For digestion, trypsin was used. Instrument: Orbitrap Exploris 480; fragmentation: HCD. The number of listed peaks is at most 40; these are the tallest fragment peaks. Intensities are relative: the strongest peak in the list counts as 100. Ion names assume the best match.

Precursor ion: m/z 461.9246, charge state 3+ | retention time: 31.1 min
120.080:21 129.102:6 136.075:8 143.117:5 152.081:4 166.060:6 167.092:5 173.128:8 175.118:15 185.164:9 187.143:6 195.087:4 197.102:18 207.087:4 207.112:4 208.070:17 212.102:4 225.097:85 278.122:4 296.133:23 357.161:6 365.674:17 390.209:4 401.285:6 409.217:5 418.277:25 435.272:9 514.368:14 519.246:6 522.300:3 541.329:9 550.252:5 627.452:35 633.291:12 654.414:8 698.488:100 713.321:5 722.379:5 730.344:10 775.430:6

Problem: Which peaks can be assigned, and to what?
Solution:
- 175.118: y1 +R
- 390.209: y3 +QS
- 519.246: y4 +E
- 633.291: y5 +N
- 730.344: y6 +P
- 365.674: y6 2+
- 541.329: b5
- 654.414: b6 +L
- 713.321: y6-NH3
- 357.161: y6-NH3 2+

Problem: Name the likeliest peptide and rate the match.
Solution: KIEIGLPNEQSR
ID confidence: confident, 99%
Runners-up: none

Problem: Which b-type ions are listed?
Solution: b5 and b6.

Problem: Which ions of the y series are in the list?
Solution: y1, y3, y4, y5 and y6.

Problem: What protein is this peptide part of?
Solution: Probable 26S proteasome regulatory subunit 10B (rpt-4, O17071), residues 315 to 326.